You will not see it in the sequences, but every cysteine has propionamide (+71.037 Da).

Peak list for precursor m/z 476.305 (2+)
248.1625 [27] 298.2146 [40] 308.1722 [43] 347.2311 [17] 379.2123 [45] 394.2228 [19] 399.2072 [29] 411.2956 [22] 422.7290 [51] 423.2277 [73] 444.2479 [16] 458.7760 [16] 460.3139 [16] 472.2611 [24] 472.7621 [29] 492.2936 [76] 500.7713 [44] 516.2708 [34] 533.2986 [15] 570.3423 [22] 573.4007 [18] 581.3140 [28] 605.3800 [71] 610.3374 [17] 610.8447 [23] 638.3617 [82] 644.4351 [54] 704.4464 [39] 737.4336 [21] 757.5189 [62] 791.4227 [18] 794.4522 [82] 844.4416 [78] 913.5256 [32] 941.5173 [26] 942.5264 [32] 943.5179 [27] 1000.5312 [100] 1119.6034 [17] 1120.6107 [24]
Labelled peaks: 248.1625 [y2], 347.2311 [y3], 460.3139 [y4], 573.4007 [y5], 644.4351 [y6], 757.5189 [y7], 308.1722 [b3], 379.2123 [b4], 492.2936 [b5], 605.3800 [b6], 704.4464 [b7], 298.2146 [internal LAL], 411.2956 [internal LALL]
Suggested sequence: GHLALLVTK [99%]
Chemical formula: C44H78N12O11
Monoisotopic mass: 950.5913 Da
Protein's organism: Homo sapiens

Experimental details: Origin (species): Homo sapiens. Recorded for this sample: material: cerebral cortex; clinical group: chronic traumatic encephalopathy; extract: sarkosyl-insoluble fraction. Peptides were generated by digestion with trypsin. Acquisition instrument: timsTOF Pro.